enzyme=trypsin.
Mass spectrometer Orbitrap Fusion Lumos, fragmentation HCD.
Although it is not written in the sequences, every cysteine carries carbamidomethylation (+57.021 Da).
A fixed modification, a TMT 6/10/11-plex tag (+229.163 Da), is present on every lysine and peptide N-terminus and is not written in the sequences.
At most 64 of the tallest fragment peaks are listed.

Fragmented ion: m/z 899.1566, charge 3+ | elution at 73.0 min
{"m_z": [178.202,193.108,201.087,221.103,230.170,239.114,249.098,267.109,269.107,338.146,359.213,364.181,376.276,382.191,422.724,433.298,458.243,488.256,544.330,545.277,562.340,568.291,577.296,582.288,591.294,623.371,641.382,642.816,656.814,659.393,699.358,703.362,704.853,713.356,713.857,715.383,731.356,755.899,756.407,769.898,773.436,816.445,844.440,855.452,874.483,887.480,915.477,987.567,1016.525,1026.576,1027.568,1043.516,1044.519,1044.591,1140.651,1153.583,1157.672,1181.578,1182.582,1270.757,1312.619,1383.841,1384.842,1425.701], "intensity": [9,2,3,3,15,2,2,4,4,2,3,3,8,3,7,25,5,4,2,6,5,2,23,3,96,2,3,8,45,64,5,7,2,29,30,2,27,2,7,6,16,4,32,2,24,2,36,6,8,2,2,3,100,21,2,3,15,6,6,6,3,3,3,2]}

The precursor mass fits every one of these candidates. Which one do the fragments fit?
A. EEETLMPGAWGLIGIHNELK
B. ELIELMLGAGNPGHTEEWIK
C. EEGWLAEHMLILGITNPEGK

Candidate C. b and y ions with a match: 3 for A, 2 for B and 25 for C.

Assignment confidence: high, 99%
Annotated peaks: 201.087 = int(AE) | 230.170 = cleaved tag | 239.114 = int(EH-CO) | 249.098 = int(EH-H2O) | 267.109 = int(EH) | 269.107 = int(HM) | 338.146 = int(AEH) | 359.213 = b1 | 376.276 = y1 | 382.191 = int(HML) | 433.298 = y2 | 488.256 = b2 | 544.330 = y3-H2O | 545.277 = b3 | 562.340 = y3 | 582.288 = b8-H2O^2 | 591.294 = b8^2 | 641.382 = y4-H2O | 656.814 = b9^2 | 659.393 = y4 | 703.362 = a4 | 713.356 = b10^2 | 713.857 = b10^2 M+1 | 731.356 = b4 | 756.407 = y5-NH3 | 769.898 = b11^2 | 773.436 = y5 | 816.445 = a5 | 844.440 = b5 | 874.483 = y6 | 887.480 = a6 | 915.477 = b6 | 987.567 = y7 | 1016.525 = a7 | 1026.576 = y8-H2O | 1027.568 = y8-NH3 | 1044.519 = b7 | 1044.591 = y8 | 1140.651 = y9-NH3 | 1153.583 = a8 | 1157.672 = y9 | 1181.578 = b8 | 1182.582 = b8 M+1 | 1270.757 = y10 | 1312.619 = b9 | 1383.841 = y11 | 1384.842 = y11 M+1 | 1425.701 = b10